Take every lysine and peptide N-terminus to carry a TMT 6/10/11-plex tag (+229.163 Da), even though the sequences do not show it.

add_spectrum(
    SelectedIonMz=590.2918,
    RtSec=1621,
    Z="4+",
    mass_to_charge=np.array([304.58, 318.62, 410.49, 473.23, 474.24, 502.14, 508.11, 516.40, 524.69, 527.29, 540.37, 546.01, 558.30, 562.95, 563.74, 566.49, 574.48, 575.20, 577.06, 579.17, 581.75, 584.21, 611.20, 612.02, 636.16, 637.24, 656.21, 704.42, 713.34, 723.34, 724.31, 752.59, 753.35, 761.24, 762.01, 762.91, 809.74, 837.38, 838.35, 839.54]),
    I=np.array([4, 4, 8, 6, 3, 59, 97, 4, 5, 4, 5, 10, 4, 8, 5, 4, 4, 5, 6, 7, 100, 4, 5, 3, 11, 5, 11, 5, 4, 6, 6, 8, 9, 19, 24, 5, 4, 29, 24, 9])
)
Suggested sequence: GEGYSNPNEGATVEIHLEGR
Probability: 99%
Modifications: only the fixed ones
Calculated mass: 2357.1451 Da
Bonds covered: 8 of 19
Protein's organism: Homo sapiens
Order not shown by the fragments: G1-G3, P7-N8, E9-G10, A11-V13, E14-I15, H16-R20
Peak assignments:
ion	m/z
b3	473.23
y14^3+	508.11
y15^3+	546.01
y10^2+	562.95
y5	611.20
b4	636.16
b4 M+1	637.24
y12^2+	656.21
b5	723.34
b13^2+	753.35
y14^2+	761.24
b6	837.38

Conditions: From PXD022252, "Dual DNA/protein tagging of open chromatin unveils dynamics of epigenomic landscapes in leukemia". In terms of species, the sample is from Homo sapiens. Sample conditions: material: nuclear lysate; extract: streptavidin enrichment of biotin-tagged chromatin proteins. Protease: trypsin. Fragmentation was carried out by CID, with LTQ Orbitrap as the instrument. Low-resolution MS/MS; allow 0.5 m/z on fragment masses.